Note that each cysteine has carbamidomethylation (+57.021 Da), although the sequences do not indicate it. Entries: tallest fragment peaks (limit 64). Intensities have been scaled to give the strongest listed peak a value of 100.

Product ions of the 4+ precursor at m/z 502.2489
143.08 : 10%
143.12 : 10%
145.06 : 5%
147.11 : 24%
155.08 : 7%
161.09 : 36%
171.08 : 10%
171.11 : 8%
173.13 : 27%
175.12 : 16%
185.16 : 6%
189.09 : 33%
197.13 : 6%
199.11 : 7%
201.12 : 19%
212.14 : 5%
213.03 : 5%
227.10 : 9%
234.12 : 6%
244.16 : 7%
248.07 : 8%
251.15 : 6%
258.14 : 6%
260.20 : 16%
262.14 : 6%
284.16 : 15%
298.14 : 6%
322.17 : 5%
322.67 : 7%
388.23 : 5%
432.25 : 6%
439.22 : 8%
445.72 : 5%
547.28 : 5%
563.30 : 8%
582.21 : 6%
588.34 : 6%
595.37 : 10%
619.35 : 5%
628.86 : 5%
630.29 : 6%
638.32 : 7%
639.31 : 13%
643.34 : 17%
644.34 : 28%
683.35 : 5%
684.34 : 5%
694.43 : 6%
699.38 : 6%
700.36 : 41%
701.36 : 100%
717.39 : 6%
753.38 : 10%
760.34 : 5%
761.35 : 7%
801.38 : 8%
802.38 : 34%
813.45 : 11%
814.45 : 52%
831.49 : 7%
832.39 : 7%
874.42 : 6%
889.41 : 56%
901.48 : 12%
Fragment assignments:
147.11: y(1)
212.14: b(2)-18
260.20: y(2)
439.22: b(4)-17
619.35: y(5)
Likeliest peptide: TKPEASGTENEDKVMEIK
How sure: 0.60

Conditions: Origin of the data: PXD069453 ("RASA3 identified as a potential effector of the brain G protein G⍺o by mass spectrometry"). The biological material was derived from Mus musculus. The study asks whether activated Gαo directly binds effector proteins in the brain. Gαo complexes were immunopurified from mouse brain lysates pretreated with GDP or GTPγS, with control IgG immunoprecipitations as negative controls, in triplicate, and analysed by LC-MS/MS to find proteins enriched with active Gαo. Recorded for this sample: material: whole brain lysate immunoprecipitate; treatment: anti-Gαo IP, GDP; dose: 100 µM nucleotide; extract: gel plug in-gel tryptic digest. Proteins were subjected to digestion with trypsin. The mass spectrometer used was Q Exactive Plus, with HCD as the fragmentation method.